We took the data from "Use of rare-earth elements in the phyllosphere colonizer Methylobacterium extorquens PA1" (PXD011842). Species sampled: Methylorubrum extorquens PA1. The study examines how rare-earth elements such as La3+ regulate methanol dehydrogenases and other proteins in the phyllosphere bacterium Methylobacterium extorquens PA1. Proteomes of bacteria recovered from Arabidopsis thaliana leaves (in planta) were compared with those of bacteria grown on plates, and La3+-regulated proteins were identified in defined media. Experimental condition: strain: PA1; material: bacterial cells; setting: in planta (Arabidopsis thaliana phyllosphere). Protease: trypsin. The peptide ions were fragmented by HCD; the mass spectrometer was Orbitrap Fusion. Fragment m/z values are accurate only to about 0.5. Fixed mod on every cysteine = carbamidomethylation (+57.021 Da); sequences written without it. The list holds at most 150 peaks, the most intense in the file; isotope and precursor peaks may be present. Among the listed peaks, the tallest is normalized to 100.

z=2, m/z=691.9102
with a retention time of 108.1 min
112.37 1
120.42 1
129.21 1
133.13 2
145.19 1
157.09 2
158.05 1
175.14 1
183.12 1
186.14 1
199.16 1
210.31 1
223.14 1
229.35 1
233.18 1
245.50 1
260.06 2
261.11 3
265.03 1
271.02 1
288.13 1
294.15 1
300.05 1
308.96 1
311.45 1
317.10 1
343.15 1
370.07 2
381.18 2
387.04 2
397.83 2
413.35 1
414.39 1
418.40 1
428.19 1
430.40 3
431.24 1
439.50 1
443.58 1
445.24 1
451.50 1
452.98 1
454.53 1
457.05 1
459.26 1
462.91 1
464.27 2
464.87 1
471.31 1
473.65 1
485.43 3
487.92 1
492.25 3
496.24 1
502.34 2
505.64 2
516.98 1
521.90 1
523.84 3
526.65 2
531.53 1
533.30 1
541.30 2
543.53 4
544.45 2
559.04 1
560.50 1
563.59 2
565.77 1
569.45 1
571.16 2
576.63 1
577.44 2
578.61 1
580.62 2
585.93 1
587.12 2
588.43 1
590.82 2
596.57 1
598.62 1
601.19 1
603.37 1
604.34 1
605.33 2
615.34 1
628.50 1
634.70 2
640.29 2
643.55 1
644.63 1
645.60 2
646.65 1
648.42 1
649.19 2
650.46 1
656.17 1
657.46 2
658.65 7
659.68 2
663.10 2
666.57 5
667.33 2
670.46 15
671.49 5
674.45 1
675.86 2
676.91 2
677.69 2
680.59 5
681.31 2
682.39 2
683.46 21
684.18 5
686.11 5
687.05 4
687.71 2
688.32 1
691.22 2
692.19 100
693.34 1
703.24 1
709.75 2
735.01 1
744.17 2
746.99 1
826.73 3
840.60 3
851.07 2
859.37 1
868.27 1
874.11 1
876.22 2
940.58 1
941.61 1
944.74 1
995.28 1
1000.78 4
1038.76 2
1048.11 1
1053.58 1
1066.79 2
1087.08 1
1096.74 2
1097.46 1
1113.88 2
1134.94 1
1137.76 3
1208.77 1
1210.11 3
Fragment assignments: 129.21 is a1 | 413.35 is y4-17 | 430.40 is y4 | 431.24 is y4 13C | 543.53 is y5 | 569.45 is b5 | 658.65 is y6 | 659.68 is y6 13C | 840.60 is b7 | 1066.79 is b9 | 1096.74 is y10-17 | 1137.76 is b10
Possible sequences:
* [Carbamyl]-LLGEIRDLLAAR (80%)